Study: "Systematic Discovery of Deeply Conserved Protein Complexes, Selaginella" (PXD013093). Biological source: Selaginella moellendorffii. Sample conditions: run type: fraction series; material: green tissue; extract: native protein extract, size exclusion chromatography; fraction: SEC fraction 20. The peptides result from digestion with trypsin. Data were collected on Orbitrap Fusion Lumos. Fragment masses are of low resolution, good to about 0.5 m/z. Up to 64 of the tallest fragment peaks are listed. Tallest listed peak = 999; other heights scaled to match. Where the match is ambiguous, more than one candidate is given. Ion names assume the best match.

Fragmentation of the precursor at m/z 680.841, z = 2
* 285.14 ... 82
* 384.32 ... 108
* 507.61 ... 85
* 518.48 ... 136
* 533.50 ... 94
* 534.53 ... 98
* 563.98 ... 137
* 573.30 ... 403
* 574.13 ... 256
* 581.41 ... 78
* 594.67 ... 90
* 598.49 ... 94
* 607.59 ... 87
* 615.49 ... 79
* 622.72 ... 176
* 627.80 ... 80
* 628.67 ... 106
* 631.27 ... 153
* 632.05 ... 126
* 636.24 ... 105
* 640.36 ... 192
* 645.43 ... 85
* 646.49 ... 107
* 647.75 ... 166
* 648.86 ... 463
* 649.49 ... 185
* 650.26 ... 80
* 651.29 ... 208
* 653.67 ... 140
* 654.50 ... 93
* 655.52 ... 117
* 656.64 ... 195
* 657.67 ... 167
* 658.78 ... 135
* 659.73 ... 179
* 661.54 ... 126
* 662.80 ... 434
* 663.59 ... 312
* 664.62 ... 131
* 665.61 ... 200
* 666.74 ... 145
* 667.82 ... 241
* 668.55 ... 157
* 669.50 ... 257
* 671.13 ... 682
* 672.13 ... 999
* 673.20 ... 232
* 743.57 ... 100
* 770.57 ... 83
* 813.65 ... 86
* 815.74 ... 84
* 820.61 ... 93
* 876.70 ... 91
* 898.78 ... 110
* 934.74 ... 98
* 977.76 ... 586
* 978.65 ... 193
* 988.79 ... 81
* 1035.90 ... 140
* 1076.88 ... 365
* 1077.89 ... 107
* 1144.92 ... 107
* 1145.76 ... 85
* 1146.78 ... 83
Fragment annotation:
977.76,y9
1076.88,y10
285.14,b2
384.32,b3
672.13,precursor-H2O++
978.65,y9 13C
1077.89,y10 13C
Top candidate: M[Oxidation]HVTEEGTTLVK
Assignment confidence: highly likely, 90%
Next best: none
Elemental formula: C57H97N15O21S
Theoretical neutral mass: 1359.6704 Da
Cleavages seen: 2 of 11
Measured neutral mass: 1359.667 Da
Order not fixed by the main ion series: M1-H2, T4-K12